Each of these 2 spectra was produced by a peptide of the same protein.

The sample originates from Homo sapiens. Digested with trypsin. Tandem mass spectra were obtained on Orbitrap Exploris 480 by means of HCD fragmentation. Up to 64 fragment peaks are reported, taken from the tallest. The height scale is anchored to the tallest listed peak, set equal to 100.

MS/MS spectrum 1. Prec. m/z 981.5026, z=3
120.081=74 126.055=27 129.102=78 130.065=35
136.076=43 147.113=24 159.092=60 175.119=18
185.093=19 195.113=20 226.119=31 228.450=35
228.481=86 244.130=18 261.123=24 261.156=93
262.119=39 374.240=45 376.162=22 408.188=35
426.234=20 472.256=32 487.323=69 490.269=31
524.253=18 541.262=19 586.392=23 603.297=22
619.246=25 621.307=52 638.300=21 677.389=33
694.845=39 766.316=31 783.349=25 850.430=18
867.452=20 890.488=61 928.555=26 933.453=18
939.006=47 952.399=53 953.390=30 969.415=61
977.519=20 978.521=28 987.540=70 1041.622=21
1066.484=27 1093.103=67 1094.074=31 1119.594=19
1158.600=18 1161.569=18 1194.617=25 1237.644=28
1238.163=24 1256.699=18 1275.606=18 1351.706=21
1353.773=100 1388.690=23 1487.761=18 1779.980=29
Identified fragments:
imm(F): 120.081
y1-H2O+: 129.102
imm(Y): 136.076
y1+: 147.113
imm(W): 159.092
int(PS): 185.093
int(PP): 195.113
y2-NH3+: 244.130
int(PY): 261.123
y2+: 261.156
b2+: 262.119
y3+: 374.240
b3+: 376.162
int(PYF): 408.188
int(PSQL): 426.234
y4+: 487.323
int(PPPPT): 490.269
int(PPPTM): 524.253
int(PSQLD): 541.262
y5+: 586.392
b5-NH3+: 619.246
int(PPPPTM): 621.307
y12++: 677.389
b6-NH3+: 766.316
b6+: 783.349
y16++: 890.488
y8+: 928.555
y17++: 939.006
b7-NH3+: 952.399
b7+: 969.415
y18++: 987.540
y9+: 1041.622
b8+: 1066.484
y12+: 1353.773
y16+: 1779.980
Candidate: FNNPYFWPPPPTMPSQLDNLVLINK, 99%

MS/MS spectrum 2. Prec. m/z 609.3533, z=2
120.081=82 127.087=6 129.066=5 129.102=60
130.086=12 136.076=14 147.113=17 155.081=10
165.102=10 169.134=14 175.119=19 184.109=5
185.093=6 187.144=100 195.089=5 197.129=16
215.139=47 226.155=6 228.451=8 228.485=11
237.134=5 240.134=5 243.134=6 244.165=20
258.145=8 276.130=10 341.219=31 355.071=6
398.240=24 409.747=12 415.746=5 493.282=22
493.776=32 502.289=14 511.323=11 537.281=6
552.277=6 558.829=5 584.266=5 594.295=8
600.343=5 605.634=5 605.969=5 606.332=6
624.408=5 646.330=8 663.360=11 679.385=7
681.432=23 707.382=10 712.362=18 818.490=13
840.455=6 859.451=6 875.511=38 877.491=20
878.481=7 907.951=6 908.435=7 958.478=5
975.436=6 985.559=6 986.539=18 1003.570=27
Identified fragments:
int(GP-CO): 127.087
y1-H2O+: 129.102
y1-NH3+: 130.086
y1+: 147.113
int(GP): 155.081
a2+: 187.144
int(GH): 195.089
b2-H2O+: 197.129
b2+: 215.139
y2-H2O+: 226.155
y2+: 244.165
y3+: 341.219
y4+: 398.240
y8++: 409.747
y10-NH3++: 493.776
y10++: 502.289
y5+: 511.323
b5+: 537.281
y11++: 558.829
b6+: 594.295
precursor-H2O++: 600.343
y6+: 624.408
a7+: 679.385
y7+: 681.432
b7+: 707.382
y8+: 818.490
y9+: 875.511
b9+: 877.491
y10-NH3+: 986.539
y10+: 1003.570
Candidate: TIQGHGLLGPPK, 99%

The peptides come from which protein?
Zinc finger protein 362 (ZNF362, Q5T0B9).

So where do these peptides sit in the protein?
FNNPYFWPPPPTMPSQLDNLVLINK (19-43), TIQGHGLLGPPK (178-189).

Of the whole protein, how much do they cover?
9% (37 of 420 residues).